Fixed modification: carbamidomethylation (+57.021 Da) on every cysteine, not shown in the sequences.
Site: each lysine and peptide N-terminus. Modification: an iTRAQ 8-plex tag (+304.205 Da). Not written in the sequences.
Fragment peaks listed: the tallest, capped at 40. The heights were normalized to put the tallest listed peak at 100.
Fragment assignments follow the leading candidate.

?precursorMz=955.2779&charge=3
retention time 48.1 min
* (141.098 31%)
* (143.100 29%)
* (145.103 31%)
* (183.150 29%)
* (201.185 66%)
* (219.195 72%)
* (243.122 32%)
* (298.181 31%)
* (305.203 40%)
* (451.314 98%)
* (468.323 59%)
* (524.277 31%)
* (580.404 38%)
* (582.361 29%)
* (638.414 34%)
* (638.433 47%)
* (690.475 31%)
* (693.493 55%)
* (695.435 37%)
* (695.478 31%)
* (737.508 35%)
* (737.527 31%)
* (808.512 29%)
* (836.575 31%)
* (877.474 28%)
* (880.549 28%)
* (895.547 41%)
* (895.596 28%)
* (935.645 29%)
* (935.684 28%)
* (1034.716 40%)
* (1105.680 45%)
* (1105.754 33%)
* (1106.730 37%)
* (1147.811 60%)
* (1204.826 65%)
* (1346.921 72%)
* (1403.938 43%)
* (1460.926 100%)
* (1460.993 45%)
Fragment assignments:
- 451.314: y1
- 582.361: y2
- 695.435: y3
- 808.512: y4
- 895.547: y5
- 1105.680: y7
- 737.508: b1
- 836.575: b2
- 935.645: b3
- 468.323: b3^2
- 1034.716: b4
- 1147.811: b5
- 1204.826: b6
- 638.433: b7^2
- 1346.921: b8
- 1403.938: b9
- 1460.926: b10
Proposed sequence: KVVVLGAAGGIGQPLSLLMK
Est. probability: 99%
PTMs: only the fixed ones; Chemical formula: C110[13C]21H231N32[15N]3O32S; Calculated mass: 2862.7861 Da; Error: +9.0 ppm; Cleavages seen: 16 of 19; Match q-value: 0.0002; Observed mass: 2862.812 Da; Residues whose order the peaks leave open: I11-Q13, P14-L15

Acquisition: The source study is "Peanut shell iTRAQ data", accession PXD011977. The material is from Arachis hypogaea. The digesting enzyme was trypsin. Data were collected on TripleTOF 5600.